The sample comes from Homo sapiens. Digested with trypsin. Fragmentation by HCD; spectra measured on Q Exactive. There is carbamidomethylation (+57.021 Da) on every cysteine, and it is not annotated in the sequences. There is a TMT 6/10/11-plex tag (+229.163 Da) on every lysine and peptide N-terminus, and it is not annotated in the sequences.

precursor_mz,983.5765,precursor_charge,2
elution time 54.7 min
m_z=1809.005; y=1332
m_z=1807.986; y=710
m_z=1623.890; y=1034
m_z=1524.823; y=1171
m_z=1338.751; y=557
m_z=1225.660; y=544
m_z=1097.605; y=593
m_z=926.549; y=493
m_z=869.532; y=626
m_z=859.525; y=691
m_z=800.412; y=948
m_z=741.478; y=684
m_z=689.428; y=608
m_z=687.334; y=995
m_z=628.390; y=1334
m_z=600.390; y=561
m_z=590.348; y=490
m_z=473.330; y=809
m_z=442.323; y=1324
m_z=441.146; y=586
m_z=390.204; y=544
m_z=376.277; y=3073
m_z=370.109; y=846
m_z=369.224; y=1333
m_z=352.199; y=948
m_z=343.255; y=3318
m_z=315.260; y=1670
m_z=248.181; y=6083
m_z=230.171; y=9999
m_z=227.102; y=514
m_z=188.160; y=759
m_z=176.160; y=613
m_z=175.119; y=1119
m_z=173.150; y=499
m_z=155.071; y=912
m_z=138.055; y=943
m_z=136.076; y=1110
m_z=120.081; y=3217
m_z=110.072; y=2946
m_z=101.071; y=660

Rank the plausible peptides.
LVGELQGMGLGSLLPPR
How sure: 99%

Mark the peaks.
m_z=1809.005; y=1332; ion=n/a
m_z=1807.986; y=710; ion=n/a
m_z=1623.890; y=1034; ion=y16
m_z=1524.823; y=1171; ion=y15
m_z=1338.751; y=557; ion=y13
m_z=1225.660; y=544; ion=y12
m_z=1097.605; y=593; ion=y11
m_z=926.549; y=493; ion=b7
m_z=869.532; y=626; ion=b6
m_z=859.525; y=691; ion=n/a
m_z=800.412; y=948; ion=n/a
m_z=741.478; y=684; ion=b5
m_z=689.428; y=608; ion=n/a
m_z=687.334; y=995; ion=n/a
m_z=628.390; y=1334; ion=b4
m_z=600.390; y=561; ion=a4
m_z=590.348; y=490; ion=n/a
m_z=473.330; y=809; ion=n/a
m_z=442.323; y=1324; ion=b2
m_z=441.146; y=586; ion=n/a
m_z=390.204; y=544; ion=n/a
m_z=376.277; y=3073; ion=n/a
m_z=370.109; y=846; ion=n/a
m_z=369.224; y=1333; ion=y3
m_z=352.199; y=948; ion=y3-NH3
m_z=343.255; y=3318; ion=b1
m_z=315.260; y=1670; ion=a1
m_z=248.181; y=6083; ion=n/a
m_z=230.171; y=9999; ion=intact tag
m_z=227.102; y=514; ion=n/a
m_z=188.160; y=759; ion=n/a
m_z=176.160; y=613; ion=n/a
m_z=175.119; y=1119; ion=y1
m_z=173.150; y=499; ion=n/a
m_z=155.071; y=912; ion=n/a
m_z=138.055; y=943; ion=n/a
m_z=136.076; y=1110; ion=n/a
m_z=120.081; y=3217; ion=n/a
m_z=110.072; y=2946; ion=n/a
m_z=101.071; y=660; ion=Imm-Q

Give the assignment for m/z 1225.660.
mz=1225.660; ion=y12; description=the last 12 residues (QGMGLGSLLPPR), charge 1+